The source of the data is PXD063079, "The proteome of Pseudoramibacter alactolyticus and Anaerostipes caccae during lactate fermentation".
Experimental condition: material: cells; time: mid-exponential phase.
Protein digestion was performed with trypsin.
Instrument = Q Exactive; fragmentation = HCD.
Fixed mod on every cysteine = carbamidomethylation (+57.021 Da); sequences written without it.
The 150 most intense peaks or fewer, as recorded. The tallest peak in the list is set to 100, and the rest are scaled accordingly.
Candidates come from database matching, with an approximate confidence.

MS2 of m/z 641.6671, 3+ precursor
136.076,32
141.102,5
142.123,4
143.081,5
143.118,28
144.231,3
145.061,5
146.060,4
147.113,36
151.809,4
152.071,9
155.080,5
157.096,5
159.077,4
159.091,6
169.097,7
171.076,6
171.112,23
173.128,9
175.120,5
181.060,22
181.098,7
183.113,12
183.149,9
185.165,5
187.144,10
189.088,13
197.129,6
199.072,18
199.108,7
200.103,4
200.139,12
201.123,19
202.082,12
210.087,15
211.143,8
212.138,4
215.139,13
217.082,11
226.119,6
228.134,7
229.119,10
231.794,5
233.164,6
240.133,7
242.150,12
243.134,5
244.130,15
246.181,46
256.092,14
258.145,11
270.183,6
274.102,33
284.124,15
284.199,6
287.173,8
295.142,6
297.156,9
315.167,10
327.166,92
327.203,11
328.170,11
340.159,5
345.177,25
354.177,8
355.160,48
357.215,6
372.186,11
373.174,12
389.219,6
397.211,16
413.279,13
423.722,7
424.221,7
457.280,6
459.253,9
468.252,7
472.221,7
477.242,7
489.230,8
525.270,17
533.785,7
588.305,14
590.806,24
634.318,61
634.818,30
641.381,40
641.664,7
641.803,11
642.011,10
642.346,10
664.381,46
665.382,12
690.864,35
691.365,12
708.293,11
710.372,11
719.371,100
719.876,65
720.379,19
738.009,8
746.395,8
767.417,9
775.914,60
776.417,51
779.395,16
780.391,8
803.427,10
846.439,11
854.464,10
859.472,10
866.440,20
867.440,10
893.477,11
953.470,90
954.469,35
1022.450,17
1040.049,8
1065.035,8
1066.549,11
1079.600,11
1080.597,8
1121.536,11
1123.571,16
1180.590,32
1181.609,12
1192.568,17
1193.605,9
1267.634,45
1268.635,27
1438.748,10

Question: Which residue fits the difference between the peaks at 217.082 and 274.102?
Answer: The separation is 57.020, consistent with glycine (G) at residue mass 57.021.

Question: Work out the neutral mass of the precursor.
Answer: Result 1921.979 Da; calc: (m/z − 1.00728) × 3.

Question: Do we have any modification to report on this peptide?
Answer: No modifications to list.

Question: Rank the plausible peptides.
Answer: ESGVLGLSGGISSDFRDVK
Assignment confidence: firm
Also possible: nothing close

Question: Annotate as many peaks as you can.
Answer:
147.11	y1
246.18	y2
664.38	y5
779.40	y6
866.44	y7
953.47	y8
477.24	y8++
1066.55	y9
533.79	y9++
1123.57	y10
1180.59	y11
590.81	y11++
1267.63	y12
634.32	y12++
690.86	y13++
719.37	y14++
775.91	y15++
217.08	b2
274.10	b3
373.17	b4
710.37	y14-H2O++
199.07	b2-H2O
256.09	b3-H2O
355.16	b4-H2O
468.25	b5-H2O
525.27	b6-H2O
189.09	a2
345.18	a4
641.66	prec+++
143.12	internal-LG-CO
145.06	internal-SG
157.10	internal-GV
171.11	internal-LG
173.13	internal-LS-CO
183.11	internal-LS-H2O
201.12	internal-LS
202.08	internal-SGG
226.12	internal-SGV-H2O
228.13	internal-GGI
240.13	internal-GLS-H2O
244.13	internal-SGV
258.15	internal-GLS
270.18	internal-GVL
284.20	internal-LGL
315.17	internal-GLSG
327.20	internal-GVLG
357.22	internal-SGVL
634.82	y12++ M+1
665.38	y5 M+1
691.37	y13++ M+1
719.88	y14++ M+1
720.38	y14++ M+2
776.42	y15++ M+1
867.44	y7 M+1
954.47	y8 M+1
1268.64	y12 M+1

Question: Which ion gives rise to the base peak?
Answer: m/z 719.371 is labelled y14++, which refers to the last 14 residues (GLSGGISSDFRDVK), charge 2+.

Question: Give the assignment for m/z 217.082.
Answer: What appears at m/z 217.082 is b2, namely the first 2 residues (ES), charge 1+.

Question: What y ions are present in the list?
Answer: y1, y2, y5, y6, y7, y8, y9, y10, y11, y12, y13, y14 and y15.

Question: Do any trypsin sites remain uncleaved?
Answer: The peptide has 1, after R16.